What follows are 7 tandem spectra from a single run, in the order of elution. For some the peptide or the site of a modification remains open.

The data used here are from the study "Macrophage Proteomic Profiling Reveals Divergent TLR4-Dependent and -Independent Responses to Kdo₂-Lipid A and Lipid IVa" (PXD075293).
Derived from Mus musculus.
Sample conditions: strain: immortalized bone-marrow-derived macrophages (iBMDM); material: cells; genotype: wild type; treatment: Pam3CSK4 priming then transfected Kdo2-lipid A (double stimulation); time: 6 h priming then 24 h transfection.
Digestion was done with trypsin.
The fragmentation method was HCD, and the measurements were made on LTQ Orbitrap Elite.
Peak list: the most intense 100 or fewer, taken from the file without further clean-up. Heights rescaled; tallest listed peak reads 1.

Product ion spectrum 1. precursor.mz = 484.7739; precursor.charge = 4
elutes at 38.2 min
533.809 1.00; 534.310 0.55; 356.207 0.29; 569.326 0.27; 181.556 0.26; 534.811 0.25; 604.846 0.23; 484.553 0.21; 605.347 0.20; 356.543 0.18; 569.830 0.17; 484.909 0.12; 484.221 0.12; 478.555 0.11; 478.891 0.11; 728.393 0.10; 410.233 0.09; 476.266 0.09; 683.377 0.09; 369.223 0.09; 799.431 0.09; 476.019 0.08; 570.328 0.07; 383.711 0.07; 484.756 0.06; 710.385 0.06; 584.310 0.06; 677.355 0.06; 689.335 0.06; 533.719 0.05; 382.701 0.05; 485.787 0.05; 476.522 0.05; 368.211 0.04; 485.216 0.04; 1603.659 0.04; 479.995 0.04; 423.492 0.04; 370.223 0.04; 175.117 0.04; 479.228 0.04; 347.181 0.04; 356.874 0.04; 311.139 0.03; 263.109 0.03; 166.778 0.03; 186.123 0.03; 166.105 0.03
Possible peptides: {"[Carbamidomethyl]-KPLGSSTAAPQRPIATQR": 0.25, "K[Carbamidomethyl]PLGSSTAAPQRPIATQR": 0.15, "other": 0.60}
Positional isomers that this scan does not fully resolve.
Matched peaks, assuming the first: 175.117 is y1, 186.123 is b1, 356.207 is y9+++, 356.543 is y9+++ M+1, 356.874 is y9+++ M+2, 533.809 is y9++, 534.310 is y9++ M+1, 534.811 is y9++ M+2, 569.326 is y10++, 569.830 is y10++ M+1, 570.328 is y10++ M+2, 604.846 is y11++, 605.347 is y11++ M+1, 710.385 is b7-H2O, 728.393 is b7, 799.431 is b8

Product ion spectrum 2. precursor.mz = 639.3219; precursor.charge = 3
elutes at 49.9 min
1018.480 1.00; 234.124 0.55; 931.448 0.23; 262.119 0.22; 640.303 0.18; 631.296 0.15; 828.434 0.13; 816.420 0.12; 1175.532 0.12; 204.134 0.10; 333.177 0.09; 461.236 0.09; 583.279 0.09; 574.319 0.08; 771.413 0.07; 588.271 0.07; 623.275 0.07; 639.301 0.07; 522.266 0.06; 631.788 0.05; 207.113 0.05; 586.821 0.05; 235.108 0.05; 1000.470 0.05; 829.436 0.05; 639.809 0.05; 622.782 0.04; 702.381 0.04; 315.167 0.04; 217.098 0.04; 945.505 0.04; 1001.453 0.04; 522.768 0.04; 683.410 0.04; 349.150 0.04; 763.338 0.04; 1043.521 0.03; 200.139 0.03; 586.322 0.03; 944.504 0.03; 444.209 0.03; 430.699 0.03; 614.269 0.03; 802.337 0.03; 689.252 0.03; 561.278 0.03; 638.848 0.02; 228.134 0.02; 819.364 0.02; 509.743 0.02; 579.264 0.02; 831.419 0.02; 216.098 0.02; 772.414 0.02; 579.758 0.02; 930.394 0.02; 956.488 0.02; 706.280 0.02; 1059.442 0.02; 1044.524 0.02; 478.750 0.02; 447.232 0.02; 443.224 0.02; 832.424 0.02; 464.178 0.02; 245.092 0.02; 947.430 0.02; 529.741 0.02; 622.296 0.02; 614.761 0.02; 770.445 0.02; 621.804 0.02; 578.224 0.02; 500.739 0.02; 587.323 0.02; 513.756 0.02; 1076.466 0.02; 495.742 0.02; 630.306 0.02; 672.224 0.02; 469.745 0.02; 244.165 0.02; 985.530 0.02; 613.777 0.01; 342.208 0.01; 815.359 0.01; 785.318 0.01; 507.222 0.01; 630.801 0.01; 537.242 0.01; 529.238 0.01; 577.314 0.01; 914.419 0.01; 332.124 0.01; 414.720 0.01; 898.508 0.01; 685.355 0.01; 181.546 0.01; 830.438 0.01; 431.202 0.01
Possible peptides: {"[Carbamidomethyl]-VNHEPEPASGASPGATIPK": 0.20, "VNH[Carbamidomethyl]EPEPASGASPGATIPK": 0.10, "VNHE[Carbamidomethyl]PEPASGASPGATIPK": 0.05, "other": 0.65}
Positional isomers that this scan does not fully resolve.
Matched peaks, assuming the first: 244.165 is y2, 342.208 is y7++, 430.699 is b7++, 431.202 is b7++ M+1, 529.238 is b10-H2O++, 529.741 is b10-H2O++ M+1, 537.242 is b4, 577.314 is y13++, 683.410 is y7, 763.338 is b6, 770.445 is y8, 898.508 is y10, 985.530 is y11

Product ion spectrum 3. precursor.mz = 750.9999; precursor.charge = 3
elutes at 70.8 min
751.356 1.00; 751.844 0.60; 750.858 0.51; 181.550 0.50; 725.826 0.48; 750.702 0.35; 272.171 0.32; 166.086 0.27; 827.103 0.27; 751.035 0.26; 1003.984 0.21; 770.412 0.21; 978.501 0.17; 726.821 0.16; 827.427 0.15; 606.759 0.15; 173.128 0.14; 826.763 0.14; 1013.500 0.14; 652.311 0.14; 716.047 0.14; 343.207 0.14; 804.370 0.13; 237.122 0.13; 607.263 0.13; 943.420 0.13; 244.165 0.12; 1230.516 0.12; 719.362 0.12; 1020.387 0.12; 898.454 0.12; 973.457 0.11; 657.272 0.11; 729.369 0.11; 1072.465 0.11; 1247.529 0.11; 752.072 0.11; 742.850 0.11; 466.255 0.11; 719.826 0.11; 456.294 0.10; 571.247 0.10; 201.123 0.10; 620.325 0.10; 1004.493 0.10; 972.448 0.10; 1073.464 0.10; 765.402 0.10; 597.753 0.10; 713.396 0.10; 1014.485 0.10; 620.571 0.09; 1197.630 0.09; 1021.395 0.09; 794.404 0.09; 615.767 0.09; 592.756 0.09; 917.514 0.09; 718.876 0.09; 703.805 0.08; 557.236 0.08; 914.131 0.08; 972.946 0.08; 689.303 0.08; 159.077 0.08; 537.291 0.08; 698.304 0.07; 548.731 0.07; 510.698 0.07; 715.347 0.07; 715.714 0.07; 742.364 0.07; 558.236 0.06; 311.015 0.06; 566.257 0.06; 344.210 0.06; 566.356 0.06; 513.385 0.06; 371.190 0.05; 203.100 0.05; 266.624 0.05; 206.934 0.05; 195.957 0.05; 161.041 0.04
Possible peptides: {"[Carbamidomethyl]-M[Oxidation]DTDLETMDLDQGGEALAPR": 0.15, "M[Oxidation]DTDLE[Carbamidomethyl]TMDLDQGGEALAPR": 0.05, "M[Oxidation]D[Carbamidomethyl]TDLETMDLDQGGEALAPR": 0.05, "other": 0.75}
Positional isomers that this scan does not fully resolve.
Matched peaks, assuming the first: 272.171 is y2, 343.207 is y3, 344.210 is y3 M+1, 456.294 is y4, 713.396 is y7, 770.412 is y8, 1013.500 is y10

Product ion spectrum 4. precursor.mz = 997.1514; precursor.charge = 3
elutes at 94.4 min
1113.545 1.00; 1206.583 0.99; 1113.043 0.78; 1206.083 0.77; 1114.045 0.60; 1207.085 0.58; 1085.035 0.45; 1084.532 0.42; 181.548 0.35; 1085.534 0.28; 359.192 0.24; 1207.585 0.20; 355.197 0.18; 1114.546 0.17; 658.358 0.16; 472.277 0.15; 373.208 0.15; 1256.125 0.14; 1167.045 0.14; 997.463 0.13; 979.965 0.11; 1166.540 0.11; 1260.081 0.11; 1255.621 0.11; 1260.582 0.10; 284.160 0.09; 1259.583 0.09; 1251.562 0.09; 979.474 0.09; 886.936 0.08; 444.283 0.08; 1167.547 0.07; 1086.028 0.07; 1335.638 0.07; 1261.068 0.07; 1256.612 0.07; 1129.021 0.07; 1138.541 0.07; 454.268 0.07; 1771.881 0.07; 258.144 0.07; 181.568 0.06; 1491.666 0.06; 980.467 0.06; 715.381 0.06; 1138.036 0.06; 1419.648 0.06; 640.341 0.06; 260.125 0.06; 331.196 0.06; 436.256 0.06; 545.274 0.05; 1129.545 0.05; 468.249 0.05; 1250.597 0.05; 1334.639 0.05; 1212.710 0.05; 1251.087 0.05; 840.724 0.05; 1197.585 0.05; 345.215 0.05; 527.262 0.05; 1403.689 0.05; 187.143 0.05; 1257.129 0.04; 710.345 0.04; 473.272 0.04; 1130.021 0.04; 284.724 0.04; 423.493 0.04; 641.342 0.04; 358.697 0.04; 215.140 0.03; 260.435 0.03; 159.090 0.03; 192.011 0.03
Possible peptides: {"ITSAVWGP[Oxidation]LGEC[Carbamidomethyl]VIAGHESGELNQYSAK": 0.35, "other": 0.65}
Matched peaks: 159.090 is immonium W, 187.143 is a2, 215.140 is b2, 258.144 is internal SAV, 260.125 is internal TSA, 284.160 is b3-H2O, 345.215 is a4, 355.197 is b4-H2O, 359.192 is internal TSAV, 373.208 is b4, 444.283 is a5, 454.268 is b5-H2O, 468.249 is y4, 472.277 is b5, 640.341 is b6-H2O, 641.342 is b6-H2O M+1, 658.358 is b6, 710.345 is y6, 715.381 is b7, 1129.021 is y21-H2O++, 1129.545 is y21-NH3++, 1138.036 is y21++, 1138.541 is y21++ M+1, 1166.540 is y22++, 1167.045 is y22++ M+1, 1167.547 is y22++ M+2, 1197.585 is b23++, 1250.597 is y23-H2O++, 1259.583 is y23++, 1260.081 is y23++ M+1, 1260.582 is y23++ M+2, 1334.639 is b25-NH3++, 1335.638 is y25-H2O++, 1419.648 is y13

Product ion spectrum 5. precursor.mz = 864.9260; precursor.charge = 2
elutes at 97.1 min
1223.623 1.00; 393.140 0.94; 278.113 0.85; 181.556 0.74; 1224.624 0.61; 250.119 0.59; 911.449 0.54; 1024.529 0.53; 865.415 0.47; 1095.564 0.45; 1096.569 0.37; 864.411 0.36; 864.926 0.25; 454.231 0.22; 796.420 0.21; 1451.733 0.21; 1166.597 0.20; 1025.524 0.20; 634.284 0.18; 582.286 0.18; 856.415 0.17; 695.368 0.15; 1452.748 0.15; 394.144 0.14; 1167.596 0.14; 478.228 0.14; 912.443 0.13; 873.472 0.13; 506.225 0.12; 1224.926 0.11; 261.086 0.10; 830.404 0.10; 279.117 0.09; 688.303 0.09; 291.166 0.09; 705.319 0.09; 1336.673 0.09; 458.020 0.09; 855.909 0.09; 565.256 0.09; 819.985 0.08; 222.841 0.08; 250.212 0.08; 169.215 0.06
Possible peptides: unknown

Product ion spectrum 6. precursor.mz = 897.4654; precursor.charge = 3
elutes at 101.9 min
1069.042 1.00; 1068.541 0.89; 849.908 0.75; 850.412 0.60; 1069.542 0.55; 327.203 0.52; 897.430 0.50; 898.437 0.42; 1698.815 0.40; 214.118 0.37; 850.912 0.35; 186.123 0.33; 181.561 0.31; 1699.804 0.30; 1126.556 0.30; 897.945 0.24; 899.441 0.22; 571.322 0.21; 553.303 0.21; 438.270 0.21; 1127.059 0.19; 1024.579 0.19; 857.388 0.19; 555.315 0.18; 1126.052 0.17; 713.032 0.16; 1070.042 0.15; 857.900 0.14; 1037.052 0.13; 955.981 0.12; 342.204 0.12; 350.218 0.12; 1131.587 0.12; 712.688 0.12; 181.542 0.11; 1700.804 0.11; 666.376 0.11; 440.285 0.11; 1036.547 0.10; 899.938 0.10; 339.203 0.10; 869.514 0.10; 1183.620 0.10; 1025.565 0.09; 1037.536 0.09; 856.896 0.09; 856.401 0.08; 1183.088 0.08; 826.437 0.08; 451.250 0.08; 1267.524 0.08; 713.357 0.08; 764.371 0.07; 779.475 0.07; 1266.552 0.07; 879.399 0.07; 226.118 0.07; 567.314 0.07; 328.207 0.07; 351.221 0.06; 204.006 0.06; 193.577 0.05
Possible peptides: {"NVLLDPQLVPGGGASEM[Oxidation]AVAH[Carbamidomethyl]ALTEK": 0.15, "NVLLDPQLVP[Oxidation]GGGASEMAVAH[Carbamidomethyl]ALTEK": 0.10, "NVLLDPQLVPGGGASEM[Oxidation]AVAHALTE[Carbamidomethyl]K": 0.10, "other": 0.65}
Positional isomers that this scan does not fully resolve.
Matched peaks, assuming the first: 186.123 is a2, 214.118 is b2, 226.118 is internal PQ, 327.203 is b3, 328.207 is b3 M+1, 339.203 is internal PQL, 342.204 is internal LLD, 438.270 is internal PQLV, 440.285 is b4, 555.315 is b5, 764.371 is y15-NH3++, 826.437 is y7, 849.908 is y17++, 850.412 is y17++ M+1, 850.912 is y17++ M+2, 955.981 is y19++, 1036.547 is y21-CH4SO++, 1037.052 is y21-CH4SO++ M+1, 1068.541 is y21++, 1069.042 is y21++ M+1, 1069.542 is y21++ M+2, 1070.042 is y21++ M+3, 1126.052 is y22++, 1126.556 is y10-NH3, 1698.815 is y17, 1699.804 is y17 M+1, 1700.804 is y17 M+2

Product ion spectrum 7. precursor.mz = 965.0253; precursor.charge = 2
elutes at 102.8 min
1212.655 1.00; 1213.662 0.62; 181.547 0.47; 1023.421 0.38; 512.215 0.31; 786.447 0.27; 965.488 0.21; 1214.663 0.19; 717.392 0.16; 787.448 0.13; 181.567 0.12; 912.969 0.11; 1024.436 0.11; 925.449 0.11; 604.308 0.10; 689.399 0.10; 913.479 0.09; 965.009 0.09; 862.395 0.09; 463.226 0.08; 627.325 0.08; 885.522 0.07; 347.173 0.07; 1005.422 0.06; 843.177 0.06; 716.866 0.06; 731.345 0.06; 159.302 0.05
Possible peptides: {"AQFLSGIPETVPLSTVNR": 0.90}
Matched peaks: 347.173 is b3, 604.308 is b6, 689.399 is y6, 717.392 is b7, 786.447 is y7, 787.448 is y7 M+1, 885.522 is y8, 1212.655 is y11, 1213.662 is y11 M+1, 1214.663 is y11 M+2